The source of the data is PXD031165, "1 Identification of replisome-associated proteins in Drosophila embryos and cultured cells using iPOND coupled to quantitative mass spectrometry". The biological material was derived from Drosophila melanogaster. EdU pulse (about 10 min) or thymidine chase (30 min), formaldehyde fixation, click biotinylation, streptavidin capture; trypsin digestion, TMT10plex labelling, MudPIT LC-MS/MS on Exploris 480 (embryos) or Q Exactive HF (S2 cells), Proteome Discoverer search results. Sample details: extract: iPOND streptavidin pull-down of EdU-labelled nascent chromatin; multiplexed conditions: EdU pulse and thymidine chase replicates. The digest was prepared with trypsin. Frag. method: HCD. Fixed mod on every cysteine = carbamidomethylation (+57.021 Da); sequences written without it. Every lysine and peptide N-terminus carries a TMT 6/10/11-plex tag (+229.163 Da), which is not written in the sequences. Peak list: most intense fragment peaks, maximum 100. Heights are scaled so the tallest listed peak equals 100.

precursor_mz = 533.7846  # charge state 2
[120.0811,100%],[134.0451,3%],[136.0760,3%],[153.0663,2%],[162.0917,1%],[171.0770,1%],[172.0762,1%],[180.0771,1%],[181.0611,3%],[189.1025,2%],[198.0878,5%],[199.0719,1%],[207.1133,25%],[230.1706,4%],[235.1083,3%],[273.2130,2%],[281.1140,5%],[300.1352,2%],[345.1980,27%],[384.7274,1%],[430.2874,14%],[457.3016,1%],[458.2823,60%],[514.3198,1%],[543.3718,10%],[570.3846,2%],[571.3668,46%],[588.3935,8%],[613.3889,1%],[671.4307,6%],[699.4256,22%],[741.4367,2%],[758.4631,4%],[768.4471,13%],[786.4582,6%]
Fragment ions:
134.05: y_1 +D
281.11: y_2 +F
345.20: b_1 +D
458.28: b_2 +L
571.37: b_3 +L
699.43: b_4 +Q
786.46: b_5 +S
768.45: b_5-H2O
430.29: a_2
543.37: a_3
671.43: a_4
758.46: a_5
207.11: internal-SF-CO
235.11: internal-SF
120.08: Imm-F
230.17: tag ion
Peptide matches: {"DLLQSFD": 0.99}
Theoretical neutral mass: 1065.5545 Da
Explained intensity: 89%
Bond coverage: 6 of 6
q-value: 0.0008
Protein: IP09724p (Dmel\CG15877, Q9W019)
Organism: Drosophila melanogaster
Observed mass: 1065.555 Da
Stretches of unproven order: none